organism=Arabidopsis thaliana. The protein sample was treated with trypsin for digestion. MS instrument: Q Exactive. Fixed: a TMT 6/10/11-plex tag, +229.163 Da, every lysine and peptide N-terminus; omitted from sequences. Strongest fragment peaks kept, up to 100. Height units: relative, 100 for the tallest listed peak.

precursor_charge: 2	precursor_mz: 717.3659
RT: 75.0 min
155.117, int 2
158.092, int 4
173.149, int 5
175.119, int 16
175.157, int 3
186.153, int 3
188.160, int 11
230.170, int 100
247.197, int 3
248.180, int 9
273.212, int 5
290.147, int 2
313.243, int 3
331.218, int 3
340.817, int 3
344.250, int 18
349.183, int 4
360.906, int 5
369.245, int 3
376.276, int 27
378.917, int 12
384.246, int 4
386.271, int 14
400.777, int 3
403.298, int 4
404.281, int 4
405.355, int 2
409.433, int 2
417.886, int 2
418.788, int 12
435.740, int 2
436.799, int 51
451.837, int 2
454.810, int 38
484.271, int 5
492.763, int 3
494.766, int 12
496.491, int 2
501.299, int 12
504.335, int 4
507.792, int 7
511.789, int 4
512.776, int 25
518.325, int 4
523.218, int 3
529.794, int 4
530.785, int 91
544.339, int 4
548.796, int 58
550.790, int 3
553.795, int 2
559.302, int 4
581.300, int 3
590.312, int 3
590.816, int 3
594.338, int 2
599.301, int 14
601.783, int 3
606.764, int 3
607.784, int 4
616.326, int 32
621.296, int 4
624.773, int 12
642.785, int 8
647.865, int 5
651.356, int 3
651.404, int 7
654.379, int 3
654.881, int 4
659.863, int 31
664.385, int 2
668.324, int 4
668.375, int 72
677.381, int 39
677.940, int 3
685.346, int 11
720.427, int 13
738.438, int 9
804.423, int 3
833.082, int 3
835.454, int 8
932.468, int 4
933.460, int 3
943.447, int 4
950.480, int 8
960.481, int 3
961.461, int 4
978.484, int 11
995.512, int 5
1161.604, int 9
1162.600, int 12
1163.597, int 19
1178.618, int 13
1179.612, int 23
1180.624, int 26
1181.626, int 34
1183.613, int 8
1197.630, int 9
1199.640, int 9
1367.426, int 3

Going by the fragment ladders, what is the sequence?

Precursor m/z 717.3659 at 2+ works out to 1432.717 Da neutral mass.

Take water plus a proton (19.018) as the start and read the y series from the C-terminus:
y1 376.276: +357.258 = K(+229.16)
y2 504.335: +128.059 = Q
y3 651.404: +147.069 = F
Last y -> MH+ (whole peptide): 782.32 = unidentified residues

In the b series, reading runs from the N-terminus and begins at a proton (1.007):
b1 386.271: +385.264 = R with the terminal +229.16
b2 501.299: +115.028 = D
b3 616.326: +115.027 = D

Given the precursor mass, the b ion at 616.326 and the y ion at 651.404 break bonds that are 167.00 apart: S(+79.97)

We match the spectrum to RDDS(ph)FQK, calculated mass 1432.712 Da.

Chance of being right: 99%
Peak identities: 376.276 y1, 504.335 y2, 651.404 y3, 386.271 b1, 501.299 b2, 616.326 b3, 720.427 y4-H3PO4, 835.454 y5-H3PO4, 950.480 y6-H3PO4, 484.271 b2-NH3, 599.301 b3-NH3, 685.346 b4-H3PO4, 960.481 b6-H3PO4, 668.375 p-H3PO4++, 230.170 tag ion